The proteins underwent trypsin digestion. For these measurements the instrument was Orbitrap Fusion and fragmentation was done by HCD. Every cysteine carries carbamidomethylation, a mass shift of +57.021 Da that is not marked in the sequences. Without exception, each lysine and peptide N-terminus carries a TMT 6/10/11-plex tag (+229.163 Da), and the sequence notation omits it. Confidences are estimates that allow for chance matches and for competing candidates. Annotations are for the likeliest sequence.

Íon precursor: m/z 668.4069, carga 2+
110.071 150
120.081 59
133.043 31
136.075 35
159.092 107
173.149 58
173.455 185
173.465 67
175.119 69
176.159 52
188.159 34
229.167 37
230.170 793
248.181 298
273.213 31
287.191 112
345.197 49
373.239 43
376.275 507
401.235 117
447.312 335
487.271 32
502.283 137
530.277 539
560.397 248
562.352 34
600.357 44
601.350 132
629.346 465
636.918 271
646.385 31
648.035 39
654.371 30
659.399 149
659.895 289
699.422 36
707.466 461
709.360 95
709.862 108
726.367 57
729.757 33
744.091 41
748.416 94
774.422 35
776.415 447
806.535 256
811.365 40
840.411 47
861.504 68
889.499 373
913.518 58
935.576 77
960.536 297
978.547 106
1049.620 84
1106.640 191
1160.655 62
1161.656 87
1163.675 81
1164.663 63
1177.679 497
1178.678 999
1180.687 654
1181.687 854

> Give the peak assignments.
230.17 -> cleaved tag; 530.28 -> b3; 376.28 -> y1; 629.35 -> b4; 707.47 -> y4; 776.42 -> b5; 889.50 -> b6; 447.31 -> y2; 960.54 -> b7; 659.90 -> p-17^2+; 806.54 -> y5; 560.40 -> y3; 659.40 -> p-18^2+; 502.28 -> a3; 601.35 -> a4; 401.24 -> b2; 287.19 -> b1; 748.42 -> a5; 1049.62 -> y7; 935.58 -> y6; 861.50 -> a6; 120.08 -> imm. F; 373.24 -> a2

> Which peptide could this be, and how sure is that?
GNEVFLAK
Reliability: almost certain, 99%